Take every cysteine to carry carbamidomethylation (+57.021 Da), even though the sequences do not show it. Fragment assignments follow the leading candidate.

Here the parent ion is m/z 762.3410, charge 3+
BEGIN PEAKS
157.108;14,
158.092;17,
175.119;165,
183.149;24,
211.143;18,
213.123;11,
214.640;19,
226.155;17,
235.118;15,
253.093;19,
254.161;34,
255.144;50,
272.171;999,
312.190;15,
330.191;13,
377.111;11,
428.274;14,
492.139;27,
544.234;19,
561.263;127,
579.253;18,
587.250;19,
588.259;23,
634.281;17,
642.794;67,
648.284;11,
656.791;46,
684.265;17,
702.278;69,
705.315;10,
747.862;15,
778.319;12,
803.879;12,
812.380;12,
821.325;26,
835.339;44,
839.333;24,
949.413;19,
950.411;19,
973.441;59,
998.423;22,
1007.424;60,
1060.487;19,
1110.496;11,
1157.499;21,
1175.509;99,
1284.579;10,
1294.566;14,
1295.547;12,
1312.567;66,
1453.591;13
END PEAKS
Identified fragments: 175.119 is y1; 272.171 is y2; 973.441 is y8; 1110.496 is y9; 561.263 is b5; 778.319 is b7; 835.339 is b8; 1060.487 is b10; 1175.509 is b11; 588.259 is b11(2+); 1312.567 is b12; 656.791 is b12(2+); 705.315 is b13(2+); 812.380 is b15(2+); 1007.424 is b18(2+); 157.108 is y1-H2O; 158.092 is y1-NH3; 254.161 is y2-H2O; 255.144 is y2-NH3; 544.234 is b5-NH3; 1157.499 is b11-H2O; 579.253 is b11-H2O(2+); 1294.566 is b12-H2O; 1295.547 is b12-NH3; 998.423 is b18-H2O(2+); 1284.579 is a12; 183.149 is PL-CO internal; 211.143 is PL internal; 226.155 is PK internal; 235.118 is HP internal; 253.093 is DH internal; 312.190 is PLT internal; 377.111 is TDC internal; 492.139 is TCDD internal; 587.250 is PLTCD internal; 702.278 is PLTCDD internal
Possible sequences:
#1 RSTTDCGGPKDHPLTCDDPR - firm
PTMs: only the fixed ones
Theoretical neutral mass: 2283.9961 Da
Mass error: +2.2 ppm
Matched intensity: 88%
Precursor neutral mass: 2284.001 Da

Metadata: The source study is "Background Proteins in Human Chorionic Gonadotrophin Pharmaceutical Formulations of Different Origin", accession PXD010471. The sample was obtained from Homo sapiens. Enzyme: trypsin. Run on Q Exactive, fragmented with HCD.